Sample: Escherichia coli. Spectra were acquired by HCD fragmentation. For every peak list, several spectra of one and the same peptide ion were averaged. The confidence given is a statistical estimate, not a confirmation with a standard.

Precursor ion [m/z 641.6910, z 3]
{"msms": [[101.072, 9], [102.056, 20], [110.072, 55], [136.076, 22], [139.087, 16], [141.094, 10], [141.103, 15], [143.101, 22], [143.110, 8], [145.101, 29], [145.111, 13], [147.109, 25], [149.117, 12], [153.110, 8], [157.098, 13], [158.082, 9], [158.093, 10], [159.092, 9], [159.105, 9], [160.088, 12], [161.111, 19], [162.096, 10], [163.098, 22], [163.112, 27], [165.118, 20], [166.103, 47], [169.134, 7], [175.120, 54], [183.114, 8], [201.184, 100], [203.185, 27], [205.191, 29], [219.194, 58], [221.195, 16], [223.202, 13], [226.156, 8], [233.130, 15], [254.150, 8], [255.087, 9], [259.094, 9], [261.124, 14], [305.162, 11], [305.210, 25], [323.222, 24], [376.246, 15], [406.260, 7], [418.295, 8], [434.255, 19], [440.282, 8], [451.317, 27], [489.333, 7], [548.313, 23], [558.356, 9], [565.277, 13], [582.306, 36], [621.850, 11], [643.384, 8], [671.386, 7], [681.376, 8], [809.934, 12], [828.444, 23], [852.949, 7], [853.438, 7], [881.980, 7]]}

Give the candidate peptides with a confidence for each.
[iTRAQ8plex]-ENK[iTRAQ8plex]DFVPYFR [99%]

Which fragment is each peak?
- 102.06: immonium E
- 136.08: immonium Y
- 158.09: y(1)-NH3
- 175.12: y(1)
- 305.16: y(2)-NH3
- 305.21: whole tag
- 406.26: a(1)
- 434.26: b(1)
- 565.28: y(4)-NH3
- 582.31: y(4)
- 621.85: b(5)++
- 671.39: b(6)++
- 681.38: y(5)
- 828.44: y(6)

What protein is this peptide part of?
Phosphoenolpyruvate carboxylase (ppc, P00864), residues 674 to 683.

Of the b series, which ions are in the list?
b1, b5 and b6.